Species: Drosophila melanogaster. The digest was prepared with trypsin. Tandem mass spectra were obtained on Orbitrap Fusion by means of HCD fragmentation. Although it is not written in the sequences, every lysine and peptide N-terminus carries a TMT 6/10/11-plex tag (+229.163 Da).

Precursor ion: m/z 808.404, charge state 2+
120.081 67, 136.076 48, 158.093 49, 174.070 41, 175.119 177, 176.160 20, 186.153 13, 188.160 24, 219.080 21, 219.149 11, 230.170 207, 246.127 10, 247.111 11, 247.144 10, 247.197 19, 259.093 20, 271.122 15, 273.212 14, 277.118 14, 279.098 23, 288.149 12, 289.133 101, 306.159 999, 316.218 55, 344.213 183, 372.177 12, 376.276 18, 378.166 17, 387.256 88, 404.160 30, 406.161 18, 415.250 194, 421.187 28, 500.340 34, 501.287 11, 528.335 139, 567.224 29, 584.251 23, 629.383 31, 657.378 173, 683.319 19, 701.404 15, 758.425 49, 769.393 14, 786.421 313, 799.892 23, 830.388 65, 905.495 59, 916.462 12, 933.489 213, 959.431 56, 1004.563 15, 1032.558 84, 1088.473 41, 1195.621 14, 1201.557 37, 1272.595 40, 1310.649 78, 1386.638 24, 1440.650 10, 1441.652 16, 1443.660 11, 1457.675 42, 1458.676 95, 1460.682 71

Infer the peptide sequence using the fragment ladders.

Neutral precursor mass: 1614.793 Da, from m/z 808.404 at charge 2+.

Series: y; read from: C-terminus; start: water plus a proton (19.018):
y1 175.119: +156.101 = R
y2 306.159: +131.040 = M
y3 421.187: +115.028 = D
y4 584.251: +163.064 = Y
y5 683.319: +99.068 = V
y6 830.388: +147.069 = F
y7 959.431: +129.043 = E
y8 1088.473: +129.042 = E
y9 1201.557: +113.084 = L/I
y10 1272.595: +71.038 = A
Subtracting the last y ion from MH+: 343.21 = N with the terminal +229.16

b ladder (N-terminus first), start = proton (1.007):
b1 344.213: +343.206 = N with the terminal +229.16
b2 415.250: +71.037 = A
b3 528.335: +113.085 = L/I
b4 657.378: +129.043 = E
b5 786.421: +129.043 = E
b6 933.489: +147.068 = F
b7 1032.558: +99.069 = V
b8 1195.621: +163.063 = Y
b9 1310.649: +115.028 = D
From the end of the b ladder to the whole peptide (MH+, less water): 287.14 = a gap consistent with M + R, or T + W

NALEEFVYDMR, calculated mass 1614.791 Da, is the peptide that was matched. The masses do not tell L from I, so that choice is not read from the ladders.

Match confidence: near certain, 99%
Fragment ions: 120.081 = F immonium, 136.076 = Y immonium, 158.093 = y1-NH3, 175.119 = y1, 219.149 = internal FV-CO, 230.170 = tag ion, 247.144 = internal FV, 259.093 = internal EE, 277.118 = internal EF, 279.098 = internal YD, 288.149 = y2-H2O, 289.133 = y2-NH3, 306.159 = y2, 316.218 = a1, 344.213 = b1, 372.177 = internal LEE, 378.166 = internal VYD, 387.256 = a2, 404.160 = y3-NH3, 406.161 = internal EEF, 415.250 = b2, 421.187 = y3, 500.340 = a3, 528.335 = b3, 567.224 = y4-NH3, 584.251 = y4, 629.383 = a4, 657.378 = b4, 683.319 = y5, 758.425 = a5, 769.393 = b5-NH3, 786.421 = b5, 799.892 = precursor-NH3++, 830.388 = y6, 905.495 = a6, 916.462 = b6-NH3, 933.489 = b6, 959.431 = y7, 1004.563 = a7, 1032.558 = b7, 1088.473 = y8, 1195.621 = b8, 1201.557 = y9, 1272.595 = y10, 1310.649 = b9